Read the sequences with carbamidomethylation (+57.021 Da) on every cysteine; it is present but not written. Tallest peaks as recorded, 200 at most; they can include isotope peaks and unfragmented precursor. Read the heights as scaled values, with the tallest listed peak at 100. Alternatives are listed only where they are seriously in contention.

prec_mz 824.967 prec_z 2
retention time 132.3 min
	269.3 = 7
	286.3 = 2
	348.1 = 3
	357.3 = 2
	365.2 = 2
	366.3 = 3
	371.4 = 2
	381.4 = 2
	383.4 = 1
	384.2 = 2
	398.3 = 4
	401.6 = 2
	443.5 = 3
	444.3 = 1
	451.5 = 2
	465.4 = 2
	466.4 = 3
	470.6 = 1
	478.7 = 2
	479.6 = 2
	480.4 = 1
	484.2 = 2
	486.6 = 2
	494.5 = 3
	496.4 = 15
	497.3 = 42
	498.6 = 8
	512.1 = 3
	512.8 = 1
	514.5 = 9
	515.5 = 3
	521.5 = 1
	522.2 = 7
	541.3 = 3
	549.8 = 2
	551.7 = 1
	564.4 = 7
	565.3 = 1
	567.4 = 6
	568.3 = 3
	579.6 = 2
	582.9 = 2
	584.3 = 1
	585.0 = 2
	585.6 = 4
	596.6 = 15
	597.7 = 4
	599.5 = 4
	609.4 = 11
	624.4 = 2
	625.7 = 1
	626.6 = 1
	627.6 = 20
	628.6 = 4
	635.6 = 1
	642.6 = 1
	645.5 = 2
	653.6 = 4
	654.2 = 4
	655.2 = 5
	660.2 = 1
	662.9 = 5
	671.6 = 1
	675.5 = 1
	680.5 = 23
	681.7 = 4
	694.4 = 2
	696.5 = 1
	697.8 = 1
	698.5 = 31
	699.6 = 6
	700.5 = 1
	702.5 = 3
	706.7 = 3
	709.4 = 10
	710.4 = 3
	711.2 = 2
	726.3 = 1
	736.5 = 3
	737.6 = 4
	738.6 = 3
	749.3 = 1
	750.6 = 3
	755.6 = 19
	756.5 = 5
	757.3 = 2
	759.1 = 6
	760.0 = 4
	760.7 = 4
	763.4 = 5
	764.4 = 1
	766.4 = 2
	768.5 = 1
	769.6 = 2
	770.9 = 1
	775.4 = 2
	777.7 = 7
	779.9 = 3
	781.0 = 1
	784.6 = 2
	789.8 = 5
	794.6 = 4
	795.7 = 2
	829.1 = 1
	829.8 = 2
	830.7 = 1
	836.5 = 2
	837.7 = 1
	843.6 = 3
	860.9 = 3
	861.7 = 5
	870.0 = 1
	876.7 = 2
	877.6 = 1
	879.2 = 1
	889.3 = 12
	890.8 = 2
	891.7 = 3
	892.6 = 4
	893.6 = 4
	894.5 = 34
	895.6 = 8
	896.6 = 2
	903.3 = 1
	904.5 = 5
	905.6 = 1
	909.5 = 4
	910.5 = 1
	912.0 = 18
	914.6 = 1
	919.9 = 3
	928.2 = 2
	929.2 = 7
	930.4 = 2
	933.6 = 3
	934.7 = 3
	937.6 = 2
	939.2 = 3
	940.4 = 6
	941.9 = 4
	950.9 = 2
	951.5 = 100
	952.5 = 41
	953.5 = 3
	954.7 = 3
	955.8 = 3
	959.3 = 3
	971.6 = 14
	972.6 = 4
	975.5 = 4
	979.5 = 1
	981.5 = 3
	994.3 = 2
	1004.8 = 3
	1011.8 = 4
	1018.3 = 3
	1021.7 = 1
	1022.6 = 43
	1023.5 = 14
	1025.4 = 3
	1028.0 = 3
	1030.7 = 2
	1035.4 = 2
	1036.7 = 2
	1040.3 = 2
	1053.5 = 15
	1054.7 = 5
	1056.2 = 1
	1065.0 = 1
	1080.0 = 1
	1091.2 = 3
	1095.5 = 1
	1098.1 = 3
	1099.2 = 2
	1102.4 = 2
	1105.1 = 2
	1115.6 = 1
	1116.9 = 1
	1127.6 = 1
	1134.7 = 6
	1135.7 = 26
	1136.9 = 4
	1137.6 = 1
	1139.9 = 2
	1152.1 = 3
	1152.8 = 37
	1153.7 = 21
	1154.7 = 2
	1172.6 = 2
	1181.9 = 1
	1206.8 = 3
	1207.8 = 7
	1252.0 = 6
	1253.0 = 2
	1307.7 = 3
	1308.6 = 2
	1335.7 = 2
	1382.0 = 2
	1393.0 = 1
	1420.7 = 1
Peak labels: 269.3 is y(2) +HL | 398.3 is y(3) +E | 497.3 is y(4) +V | 596.6 is y(5) +V | 709.4 is y(6) +I | 894.5 is y(8) +GQ | 951.5 is y(9) +G | 1022.6 is y(10) +A | 1135.7 is y(11) +L | 1206.8 is y(12) +A | 1307.7 is y(13) +T | 514.5 is b(5) | 627.6 is b(6) +L | 698.5 is b(7) +A | 755.6 is b(8) +G | 1053.5 is b(11) +GQI | 1152.8 is b(12) +V | 933.6 is y(9)-H2O | 496.4 is b(5)-H2O | 609.4 is b(6)-H2O | 680.5 is b(7)-H2O | 737.6 is b(8)-H2O | 794.6 is b(9)-H2O | 1134.7 is b(12)-H2O | 599.5 is a(6) | 515.5 is b(5) M+1 | 597.7 is y(5) M+1 | 628.6 is b(6) M+1 | 699.6 is b(7) M+1 | 710.4 is y(6) M+1 | 756.5 is b(8) M+1 | 795.7 is b(9)-H2O M+1 | 895.6 is y(8) M+1 | 952.5 is y(9) M+1 | 1023.5 is y(10) M+1 | 1054.7 is b(11) M+1 | 1136.9 is y(11) M+1 | 1153.7 is b(12) M+1 | 1308.6 is y(13) M+1
Peptide call: DLLTALAGGQIVVEHL [very high]
Theoretical neutral mass: 1647.9196 Da
Precursor neutral mass: 1647.919 Da

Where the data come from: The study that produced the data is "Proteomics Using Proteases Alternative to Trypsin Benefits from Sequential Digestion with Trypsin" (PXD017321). Species: Schizosaccharomyces pombe OY26. Fragmentation was carried out by CID, with LTQ Orbitrap Elite as the instrument. Fragment m/z values are accurate only to about 0.5.